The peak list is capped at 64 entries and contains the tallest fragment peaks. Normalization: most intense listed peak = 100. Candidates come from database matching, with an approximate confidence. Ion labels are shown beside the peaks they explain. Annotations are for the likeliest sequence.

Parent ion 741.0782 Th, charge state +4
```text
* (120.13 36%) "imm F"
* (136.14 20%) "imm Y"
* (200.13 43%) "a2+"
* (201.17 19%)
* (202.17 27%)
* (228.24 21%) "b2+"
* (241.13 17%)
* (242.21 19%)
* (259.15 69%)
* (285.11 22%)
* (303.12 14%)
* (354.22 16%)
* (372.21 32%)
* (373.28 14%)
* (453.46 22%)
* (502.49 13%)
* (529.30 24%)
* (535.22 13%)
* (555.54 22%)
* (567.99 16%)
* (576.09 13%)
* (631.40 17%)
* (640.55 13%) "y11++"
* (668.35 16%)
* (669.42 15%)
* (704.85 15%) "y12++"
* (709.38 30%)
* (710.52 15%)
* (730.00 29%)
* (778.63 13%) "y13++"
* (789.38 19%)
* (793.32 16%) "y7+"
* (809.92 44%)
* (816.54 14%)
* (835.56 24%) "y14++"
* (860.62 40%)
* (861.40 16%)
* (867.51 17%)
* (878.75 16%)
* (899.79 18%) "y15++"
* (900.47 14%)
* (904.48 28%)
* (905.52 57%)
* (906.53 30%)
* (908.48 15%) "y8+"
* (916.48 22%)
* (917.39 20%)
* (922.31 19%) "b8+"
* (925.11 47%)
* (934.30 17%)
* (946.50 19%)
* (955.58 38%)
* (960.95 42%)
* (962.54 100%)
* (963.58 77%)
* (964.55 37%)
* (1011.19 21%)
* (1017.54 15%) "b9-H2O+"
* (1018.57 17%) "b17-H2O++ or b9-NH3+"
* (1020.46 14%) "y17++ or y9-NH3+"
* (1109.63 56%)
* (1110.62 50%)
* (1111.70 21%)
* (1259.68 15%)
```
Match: NLEADYDTLQENFEELEDGKADM[Oxidation]QK (prob. 0.90)
PTMs: oxidation on M23
Molecular formula: C124H189N31O51S
Calculated monoisotopic mass: 2960.2869 Da
Error: -1.1 ppm
Share of listed intensity explained: 18%
Cleavages seen: 9 of 24
Precursor neutral mass: 2960.284 Da
Stretches of unproven order: N1-L2, E3-T8, L9-Q10, E15-E17, G19-K25

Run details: The sample is from Exaiptasia diaphana. Sample conditions: material: host tissue fraction (symbionts removed). Peptides were produced with trypsin as the protease. Fragmentation: HCD; instrument: Orbitrap Fusion Lumos. Fragment tolerance: 0.5 m/z.